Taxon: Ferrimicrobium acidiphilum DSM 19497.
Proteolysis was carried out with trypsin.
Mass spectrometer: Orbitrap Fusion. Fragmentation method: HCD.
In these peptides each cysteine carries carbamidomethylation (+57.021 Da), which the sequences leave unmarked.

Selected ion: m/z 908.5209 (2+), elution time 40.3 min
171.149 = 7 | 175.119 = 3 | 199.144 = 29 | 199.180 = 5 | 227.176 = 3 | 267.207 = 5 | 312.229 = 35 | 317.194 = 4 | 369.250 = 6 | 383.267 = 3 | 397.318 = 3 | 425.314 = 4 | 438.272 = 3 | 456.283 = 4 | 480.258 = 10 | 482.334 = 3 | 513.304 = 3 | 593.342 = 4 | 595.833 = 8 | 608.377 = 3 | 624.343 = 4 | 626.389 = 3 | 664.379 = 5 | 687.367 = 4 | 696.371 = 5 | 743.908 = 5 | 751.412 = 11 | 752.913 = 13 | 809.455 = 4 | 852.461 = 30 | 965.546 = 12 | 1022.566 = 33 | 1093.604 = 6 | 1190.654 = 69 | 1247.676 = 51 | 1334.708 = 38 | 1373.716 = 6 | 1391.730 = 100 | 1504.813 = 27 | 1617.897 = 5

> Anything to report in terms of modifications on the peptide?
Negative.

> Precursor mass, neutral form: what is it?
M = (m/z − 1.00728) × 2 = 1815.027 Da.

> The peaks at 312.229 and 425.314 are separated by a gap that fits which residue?
Taking the difference yields 113.085, in agreement with leucine or isoleucine (L/I), residue mass 113.084.

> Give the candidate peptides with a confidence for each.
VVIIGSGPAGLTSAIYAAR
Estimated confidence: near certain, 99%

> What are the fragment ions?
1391.730: y15
1190.654: y12
1247.676: y13
1334.708: y14
312.229: b3
1022.566: y10
852.461: y8
199.144: b2
1504.813: y16
752.913: y16++
965.546: y9
751.412: y7
480.258: y4
595.833: y12++
171.149: a2
1373.716: y15-H2O
1093.604: y11
1617.897: y17
696.371: y15++
199.180: internal-II-CO
664.379: y6
743.908: y16-H2O++
624.343: y13++
593.342: y5
809.455: y17++
317.194: y3
687.367: y15-H2O++
425.314: b4
227.176: internal-II
608.377: b7-H2O
397.318: a4
482.334: b5
175.119: y1
626.389: b7
383.267: internal-VIIG

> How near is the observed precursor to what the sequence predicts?
Calc. m/z 908.5200, error +1.0 ppm.

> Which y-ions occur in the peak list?
y1, y3, y4, y5, y6, y7, y8, y9, y10, y11, y12, y13, y14, y15, y16 and y17.

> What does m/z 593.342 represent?
The ion observed at m/z 593.342 is y5. It represents the last 5 residues (IYAAR), charge 1+.

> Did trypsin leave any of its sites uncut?
No missed cleavages.